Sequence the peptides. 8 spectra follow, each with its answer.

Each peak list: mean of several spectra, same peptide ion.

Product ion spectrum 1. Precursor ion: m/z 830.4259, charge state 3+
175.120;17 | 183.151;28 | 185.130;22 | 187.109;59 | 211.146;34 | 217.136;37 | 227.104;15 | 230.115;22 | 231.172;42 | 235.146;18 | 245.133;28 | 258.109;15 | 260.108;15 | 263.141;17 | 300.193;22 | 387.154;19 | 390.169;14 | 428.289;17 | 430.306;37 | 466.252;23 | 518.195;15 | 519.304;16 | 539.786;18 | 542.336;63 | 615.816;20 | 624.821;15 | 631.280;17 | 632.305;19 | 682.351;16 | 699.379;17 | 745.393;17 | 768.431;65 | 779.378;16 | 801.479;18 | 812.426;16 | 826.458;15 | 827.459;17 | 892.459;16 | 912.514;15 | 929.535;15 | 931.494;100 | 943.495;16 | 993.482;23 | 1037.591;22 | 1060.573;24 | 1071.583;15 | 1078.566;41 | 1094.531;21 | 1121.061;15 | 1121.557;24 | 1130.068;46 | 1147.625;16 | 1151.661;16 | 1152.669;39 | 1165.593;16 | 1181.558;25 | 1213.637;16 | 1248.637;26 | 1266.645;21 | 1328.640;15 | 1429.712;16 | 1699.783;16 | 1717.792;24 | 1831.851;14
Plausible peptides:
1) SVIKNPEYFSTYMQEELKALV | 99%
Annotated peaks:
175.120;17 ? | 183.151;28 ? | 185.130;22 int(AL) | 187.109;59 b2 | 211.146;34 ? | 217.136;37 ? | 227.104;15 int(PE) | 230.115;22 int(QE-CO) | 231.172;42 y2 | 235.146;18 ? | 245.133;28 ? | 258.109;15 int(QE) | 260.108;15 int(MQ) | 263.141;17 ? | 300.193;22 b3 | 387.154;19 int(QEE) | 390.169;14 int(PEY) | 428.289;17 b4 | 430.306;37 y4 | 466.252;23 b8++ | 518.195;15 int(MQEE) | 519.304;16 ? | 539.786;18 b9++ | 542.336;63 b5 | 615.816;20 ? | 624.821;15 b11-H2O++ | 631.280;17 ? | 632.305;19 ? | 682.351;16 ? | 699.379;17 ? | 745.393;17 ? | 768.431;65 b7 | 779.378;16 ? | 801.479;18 y7 | 812.426;16 ? | 826.458;15 ? | 827.459;17 ? | 892.459;16 ? | 912.514;15 y8-NH3 | 929.535;15 y8 | 931.494;100 b8 | 943.495;16 ? | 993.482;23 ? | 1037.591;22 ? | 1060.573;24 y9 | 1071.583;15 ? | 1078.566;41 b9 | 1094.531;21 ? | 1121.061;15 b19-H2O++ | 1121.557;24 b19-NH3++ | 1130.068;46 b19++ | 1147.625;16 ? | 1151.661;16 ? | 1152.669;39 ? | 1165.593;16 b10 | 1181.558;25 ? | 1213.637;16 ? | 1248.637;26 b11-H2O | 1266.645;21 b11 | 1328.640;15 ? | 1429.712;16 b12 | 1699.783;16 ? | 1717.792;24 ? | 1831.851;14 ?

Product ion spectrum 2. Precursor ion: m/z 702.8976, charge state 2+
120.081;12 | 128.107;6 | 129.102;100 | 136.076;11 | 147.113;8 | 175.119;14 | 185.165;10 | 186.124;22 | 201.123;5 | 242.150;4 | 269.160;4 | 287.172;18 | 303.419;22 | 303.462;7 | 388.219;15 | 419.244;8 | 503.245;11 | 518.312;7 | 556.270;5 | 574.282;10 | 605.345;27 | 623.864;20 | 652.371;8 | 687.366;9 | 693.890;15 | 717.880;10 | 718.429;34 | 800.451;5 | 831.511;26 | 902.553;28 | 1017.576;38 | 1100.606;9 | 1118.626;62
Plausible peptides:
1) TGKTDALLSVIMR | 99%
Annotated peaks:
120.081;12 ? | 128.107;6 ? | 129.102;100 ? | 136.076;11 ? | 147.113;8 ? | 175.119;14 y1 | 185.165;10 ? | 186.124;22 int(GK) | 201.123;5 int(LS) | 242.150;4 ? | 269.160;4 b3-H2O | 287.172;18 b3 | 303.419;22 ? | 303.462;7 ? | 388.219;15 b4 | 419.244;8 y3 | 503.245;11 b5 | 518.312;7 y4 | 556.270;5 b6-H2O | 574.282;10 b6 | 605.345;27 y5 | 623.864;20 y11++ | 652.371;8 y12++ | 687.366;9 b7 | 693.890;15 parent-H2O++ | 717.880;10 ? | 718.429;34 y6 | 800.451;5 b8 | 831.511;26 y7 | 902.553;28 y8 | 1017.576;38 y9 | 1100.606;9 y10-H2O | 1118.626;62 y10

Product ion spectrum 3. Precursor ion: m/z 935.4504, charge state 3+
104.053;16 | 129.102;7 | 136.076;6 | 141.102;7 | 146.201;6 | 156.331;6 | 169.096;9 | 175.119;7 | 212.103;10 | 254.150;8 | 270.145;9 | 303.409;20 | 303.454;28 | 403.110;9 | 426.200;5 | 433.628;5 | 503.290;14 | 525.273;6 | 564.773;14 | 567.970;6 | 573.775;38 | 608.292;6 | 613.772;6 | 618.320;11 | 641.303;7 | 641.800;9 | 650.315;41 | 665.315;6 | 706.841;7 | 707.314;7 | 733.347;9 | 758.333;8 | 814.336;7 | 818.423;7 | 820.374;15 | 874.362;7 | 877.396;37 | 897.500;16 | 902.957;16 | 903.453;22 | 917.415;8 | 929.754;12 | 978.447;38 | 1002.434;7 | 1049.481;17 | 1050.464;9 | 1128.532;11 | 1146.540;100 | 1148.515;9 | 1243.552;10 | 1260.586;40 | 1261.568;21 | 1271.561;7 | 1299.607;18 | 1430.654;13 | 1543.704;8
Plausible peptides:
1) SVTLLRQVDDGDMIN(deam)PATGSDDLGGTR | 90%
Annotated peaks:
104.053;16 imm(M) | 129.102;7 ? | 136.076;6 ? | 141.102;7 ? | 146.201;6 ? | 156.331;6 ? | 169.096;9 b2-H2O | 175.119;7 y1 | 212.103;10 ? | 254.150;8 ? | 270.145;9 b3-H2O | 303.409;20 ? | 303.454;28 ? | 403.110;9 int(DDGD) | 426.200;5 ? | 433.628;5 ? | 503.290;14 y5 | 525.273;6 ? | 564.773;14 y12-H2O++ | 567.970;6 ? | 573.775;38 y12++ | 608.292;6 ? | 613.772;6 ? | 618.320;11 y6 | 641.303;7 ? | 641.800;9 b12-NH3++ | 650.315;41 b12++ | 665.315;6 ? | 706.841;7 b13-H2O++ | 707.314;7 ? | 733.347;9 y7 | 758.333;8 ? | 814.336;7 ? | 818.423;7 ? | 820.374;15 y8 | 874.362;7 ? | 877.396;37 y9 | 897.500;16 ? | 902.957;16 ? | 903.453;22 ? | 917.415;8 ? | 929.754;12 parent-NH3+++ | 978.447;38 y10 | 1002.434;7 ? | 1049.481;17 y11 | 1050.464;9 ? | 1128.532;11 y12-H2O | 1146.540;100 y12 | 1148.515;9 ? | 1243.552;10 y13-H2O | 1260.586;40 ? | 1261.568;21 y13 | 1271.561;7 ? | 1299.607;18 ? | 1430.654;13 ? | 1543.704;8 ?

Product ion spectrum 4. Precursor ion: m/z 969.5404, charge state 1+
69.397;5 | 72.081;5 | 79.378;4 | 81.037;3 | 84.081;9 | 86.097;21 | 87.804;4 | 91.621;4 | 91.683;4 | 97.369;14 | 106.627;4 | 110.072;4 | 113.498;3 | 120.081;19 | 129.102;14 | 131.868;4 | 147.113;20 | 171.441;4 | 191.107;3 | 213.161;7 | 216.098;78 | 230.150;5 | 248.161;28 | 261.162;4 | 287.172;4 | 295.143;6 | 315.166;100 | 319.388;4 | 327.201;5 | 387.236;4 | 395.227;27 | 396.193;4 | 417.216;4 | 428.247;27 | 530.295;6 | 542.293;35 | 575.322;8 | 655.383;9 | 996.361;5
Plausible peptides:
1) TNVLFFTK | 99%
Annotated peaks:
69.397;5 ? | 72.081;5 imm(V) | 79.378;4 ? | 81.037;3 ? | 84.081;9 imm(K-NH3) | 86.097;21 imm(L/I) | 87.804;4 ? | 91.621;4 ? | 91.683;4 ? | 97.369;14 ? | 106.627;4 ? | 110.072;4 ? | 113.498;3 ? | 120.081;19 imm(F) | 129.102;14 y1-H2O | 131.868;4 ? | 147.113;20 y1 | 171.441;4 ? | 191.107;3 ? | 213.161;7 int(VL) | 216.098;78 b2 | 230.150;5 y2-H2O | 248.161;28 y2 | 261.162;4 int(LF) | 287.172;4 a3 | 295.143;6 int(FF) | 315.166;100 b3 | 319.388;4 ? | 327.201;5 int(NVL) | 387.236;4 ? | 395.227;27 y3 | 396.193;4 int(FFT) | 417.216;4 ? | 428.247;27 b4 | 530.295;6 ? | 542.293;35 y4 | 575.322;8 b5 | 655.383;9 y5 | 996.361;5 ?

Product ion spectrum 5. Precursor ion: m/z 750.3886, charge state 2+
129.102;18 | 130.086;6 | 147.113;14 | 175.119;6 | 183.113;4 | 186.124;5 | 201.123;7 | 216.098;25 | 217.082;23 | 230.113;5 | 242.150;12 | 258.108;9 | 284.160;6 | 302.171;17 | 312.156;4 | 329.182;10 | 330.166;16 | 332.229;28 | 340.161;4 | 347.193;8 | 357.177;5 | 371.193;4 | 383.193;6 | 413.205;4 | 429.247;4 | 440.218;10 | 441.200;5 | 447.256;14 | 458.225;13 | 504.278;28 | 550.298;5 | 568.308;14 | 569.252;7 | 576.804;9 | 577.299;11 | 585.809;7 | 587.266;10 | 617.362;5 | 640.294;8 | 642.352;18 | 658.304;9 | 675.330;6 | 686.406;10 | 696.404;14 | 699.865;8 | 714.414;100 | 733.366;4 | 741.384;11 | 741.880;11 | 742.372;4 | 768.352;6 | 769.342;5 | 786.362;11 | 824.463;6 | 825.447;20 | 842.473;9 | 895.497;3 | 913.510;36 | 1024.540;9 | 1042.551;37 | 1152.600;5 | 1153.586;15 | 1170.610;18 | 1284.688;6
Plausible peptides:
1) TN(deam)LQEAQPLGN(deam)GKK | 99%
Annotated peaks:
129.102;18 y1-H2O | 130.086;6 y1-NH3 | 147.113;14 y1 | 175.119;6 ? | 183.113;4 ? | 186.124;5 int(GK) | 201.123;7 ? | 216.098;25 ? | 217.082;23 b2 | 230.113;5 int(QE-CO) | 242.150;12 int(LQ) | 258.108;9 int(QE) | 284.160;6 ? | 302.171;17 a3 | 312.156;4 b3-H2O | 329.182;10 ? | 330.166;16 b3 | 332.229;28 y3 | 340.161;4 ? | 347.193;8 ? | 357.177;5 int(N(deam)LQ) | 371.193;4 int(LQE) | 383.193;6 int(PLGN(deam)) | 413.205;4 ? | 429.247;4 y4-H2O | 440.218;10 b4-H2O | 441.200;5 b4-NH3 | 447.256;14 y4 | 458.225;13 b4 | 504.278;28 y5 | 550.298;5 ? | 568.308;14 int(PLGN(deam)GK) | 569.252;7 b5-H2O | 576.804;9 y11-H2O++ | 577.299;11 y11-NH3++ | 585.809;7 y11++ | 587.266;10 b5 | 617.362;5 y6 | 640.294;8 b6-H2O | 642.352;18 y12++ | 658.304;9 b6 | 675.330;6 ? | 686.406;10 ? | 696.404;14 ? | 699.865;8 y13++ | 714.414;100 y7 | 733.366;4 ? | 741.384;11 parent-H2O++ | 741.880;11 parent-NH3++ | 742.372;4 parent-NH3++ isotope | 768.352;6 b7-H2O | 769.342;5 b7-NH3 | 786.362;11 b7 | 824.463;6 ? | 825.447;20 y8-NH3 | 842.473;9 y8 | 895.497;3 ? | 913.510;36 y9 | 1024.540;9 y10-H2O | 1042.551;37 y10 | 1152.600;5 y11-H2O | 1153.586;15 y11-NH3 | 1170.610;18 y11 | 1284.688;6 ?

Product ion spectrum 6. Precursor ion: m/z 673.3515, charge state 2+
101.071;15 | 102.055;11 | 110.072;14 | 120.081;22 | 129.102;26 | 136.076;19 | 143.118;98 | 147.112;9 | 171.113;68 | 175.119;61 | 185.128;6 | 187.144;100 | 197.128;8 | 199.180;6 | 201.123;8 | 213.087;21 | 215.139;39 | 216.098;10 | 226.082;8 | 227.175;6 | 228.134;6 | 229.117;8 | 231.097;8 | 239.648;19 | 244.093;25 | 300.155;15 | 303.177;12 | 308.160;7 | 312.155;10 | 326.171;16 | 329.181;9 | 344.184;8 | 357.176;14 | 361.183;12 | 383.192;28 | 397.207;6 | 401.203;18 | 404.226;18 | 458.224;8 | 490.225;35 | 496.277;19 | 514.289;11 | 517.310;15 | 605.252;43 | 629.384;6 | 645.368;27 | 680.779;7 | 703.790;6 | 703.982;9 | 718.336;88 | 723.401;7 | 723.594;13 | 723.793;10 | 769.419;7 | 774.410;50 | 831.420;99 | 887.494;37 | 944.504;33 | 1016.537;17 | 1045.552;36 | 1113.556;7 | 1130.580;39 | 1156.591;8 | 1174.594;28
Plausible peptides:
1) TLN(deam)ELEQLTGAR | 99%
Annotated peaks:
101.071;15 imm(Q) | 102.055;11 imm(E) | 110.072;14 ? | 120.081;22 ? | 129.102;26 ? | 136.076;19 ? | 143.118;98 ? | 147.112;9 ? | 171.113;68 ? | 175.119;61 y1 | 185.128;6 ? | 187.144;100 a2 | 197.128;8 b2-H2O | 199.180;6 ? | 201.123;8 ? | 213.087;21 ? | 215.139;39 b2 | 216.098;10 ? | 226.082;8 ? | 227.175;6 ? | 228.134;6 ? | 229.117;8 ? | 231.097;8 ? | 239.648;19 ? | 244.093;25 ? | 300.155;15 ? | 303.177;12 y3 | 308.160;7 ? | 312.155;10 b3-H2O | 326.171;16 ? | 329.181;9 ? | 344.184;8 ? | 357.176;14 ? | 361.183;12 ? | 383.192;28 ? | 397.207;6 ? | 401.203;18 ? | 404.226;18 y4 | 458.224;8 ? | 490.225;35 ? | 496.277;19 ? | 514.289;11 ? | 517.310;15 y5 | 605.252;43 ? | 629.384;6 ? | 645.368;27 y6 | 680.779;7 ? | 703.790;6 ? | 703.982;9 ? | 718.336;88 ? | 723.401;7 ? | 723.594;13 ? | 723.793;10 ? | 769.419;7 ? | 774.410;50 y7 | 831.420;99 ? | 887.494;37 y8 | 944.504;33 ? | 1016.537;17 y9 | 1045.552;36 ? | 1113.556;7 y10-H2O | 1130.580;39 ? | 1156.591;8 ? | 1174.594;28 ?

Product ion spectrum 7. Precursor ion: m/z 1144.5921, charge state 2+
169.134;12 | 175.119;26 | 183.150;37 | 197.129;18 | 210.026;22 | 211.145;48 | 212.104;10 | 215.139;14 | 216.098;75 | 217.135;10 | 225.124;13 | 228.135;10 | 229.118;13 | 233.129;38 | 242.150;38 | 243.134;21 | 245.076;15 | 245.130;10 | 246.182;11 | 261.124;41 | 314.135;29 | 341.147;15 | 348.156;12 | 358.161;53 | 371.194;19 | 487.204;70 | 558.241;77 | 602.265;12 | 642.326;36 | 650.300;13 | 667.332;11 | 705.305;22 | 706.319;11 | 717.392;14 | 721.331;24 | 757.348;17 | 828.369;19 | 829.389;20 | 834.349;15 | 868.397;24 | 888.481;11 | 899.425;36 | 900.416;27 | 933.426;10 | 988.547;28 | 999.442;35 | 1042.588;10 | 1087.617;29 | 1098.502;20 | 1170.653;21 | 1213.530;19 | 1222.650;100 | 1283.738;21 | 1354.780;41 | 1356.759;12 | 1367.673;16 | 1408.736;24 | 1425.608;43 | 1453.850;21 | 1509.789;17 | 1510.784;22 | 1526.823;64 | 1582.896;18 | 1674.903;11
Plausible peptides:
1) TSLPTDFPENVVTAVESNVLR | 90%
Annotated peaks:
169.134;12 ? | 175.119;26 y1 | 183.150;37 ? | 197.129;18 ? | 210.026;22 ? | 211.145;48 ? | 212.104;10 ? | 215.139;14 ? | 216.098;75 ? | 217.135;10 ? | 225.124;13 ? | 228.135;10 ? | 229.118;13 ? | 233.129;38 ? | 242.150;38 ? | 243.134;21 ? | 245.076;15 ? | 245.130;10 ? | 246.182;11 ? | 261.124;41 ? | 314.135;29 ? | 341.147;15 ? | 348.156;12 ? | 358.161;53 ? | 371.194;19 ? | 487.204;70 ? | 558.241;77 ? | 602.265;12 ? | 642.326;36 ? | 650.300;13 ? | 667.332;11 ? | 705.305;22 ? | 706.319;11 ? | 717.392;14 y6 | 721.331;24 ? | 757.348;17 ? | 828.369;19 ? | 829.389;20 ? | 834.349;15 ? | 868.397;24 ? | 888.481;11 ? | 899.425;36 ? | 900.416;27 ? | 933.426;10 ? | 988.547;28 y9 | 999.442;35 ? | 1042.588;10 ? | 1087.617;29 y10 | 1098.502;20 ? | 1170.653;21 ? | 1213.530;19 ? | 1222.650;100 ? | 1283.738;21 ? | 1354.780;41 ? | 1356.759;12 ? | 1367.673;16 ? | 1408.736;24 ? | 1425.608;43 ? | 1453.850;21 ? | 1509.789;17 y14-NH3 | 1510.784;22 y14-NH3 isotope | 1526.823;64 y14 | 1582.896;18 ? | 1674.903;11 ?

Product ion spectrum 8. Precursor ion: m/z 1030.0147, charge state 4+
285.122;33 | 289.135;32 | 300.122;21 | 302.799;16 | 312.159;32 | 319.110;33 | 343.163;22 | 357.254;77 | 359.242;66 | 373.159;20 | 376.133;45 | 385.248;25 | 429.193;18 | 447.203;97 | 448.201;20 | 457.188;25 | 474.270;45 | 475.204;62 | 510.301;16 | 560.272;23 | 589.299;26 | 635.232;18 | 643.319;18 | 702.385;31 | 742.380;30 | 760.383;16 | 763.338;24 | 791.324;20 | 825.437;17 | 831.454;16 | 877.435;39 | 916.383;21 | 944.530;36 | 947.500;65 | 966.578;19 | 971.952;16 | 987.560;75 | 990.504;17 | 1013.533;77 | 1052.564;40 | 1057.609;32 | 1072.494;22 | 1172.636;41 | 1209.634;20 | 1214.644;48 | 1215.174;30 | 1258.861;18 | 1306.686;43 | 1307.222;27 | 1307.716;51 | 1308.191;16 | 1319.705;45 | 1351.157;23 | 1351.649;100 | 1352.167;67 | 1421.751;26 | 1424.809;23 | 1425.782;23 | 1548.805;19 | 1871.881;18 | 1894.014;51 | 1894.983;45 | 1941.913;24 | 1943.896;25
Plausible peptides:
1) TGC(cam)GVC(cam)GVEQLN(deam)DIGKPVQPLPFTQTFDLNKLDDALR | 98%
Annotated peaks:
285.122;33 ? | 289.135;32 ? | 300.122;21 ? | 302.799;16 ? | 312.159;32 ? | 319.110;33 b3 | 343.163;22 int(DLN) | 357.254;77 ? | 359.242;66 y3 | 373.159;20 ? | 376.133;45 b4 | 385.248;25 ? | 429.193;18 ? | 447.203;97 a5 | 448.201;20 a5 isotope | 457.188;25 b5-H2O | 474.270;45 y4 | 475.204;62 b5 | 510.301;16 ? | 560.272;23 ? | 589.299;26 y5 | 635.232;18 b6 | 643.319;18 ? | 702.385;31 y6 | 742.380;30 ? | 760.383;16 ? | 763.338;24 a8 | 791.324;20 b8 | 825.437;17 y14++ | 831.454;16 ? | 877.435;39 ? | 916.383;21 ? | 944.530;36 y8 | 947.500;65 y16++ | 966.578;19 ? | 971.952;16 ? | 987.560;75 ? | 990.504;17 y35++++ | 1013.533;77 ? | 1052.564;40 y18++ | 1057.609;32 y9 | 1072.494;22 ? | 1172.636;41 y10 | 1209.634;20 ? | 1214.644;48 y21++ | 1215.174;30 ? | 1258.861;18 ? | 1306.686;43 ? | 1307.222;27 y23++ | 1307.716;51 y23++ isotope | 1308.191;16 ? | 1319.705;45 y11 | 1351.157;23 ? | 1351.649;100 ? | 1352.167;67 ? | 1421.751;26 ? | 1424.809;23 ? | 1425.782;23 ? | 1548.805;19 y13 | 1871.881;18 ? | 1894.014;51 ? | 1894.983;45 ? | 1941.913;24 ? | 1943.896;25 ?

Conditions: Species of origin: Escherichia coli. Fragmentation: HCD.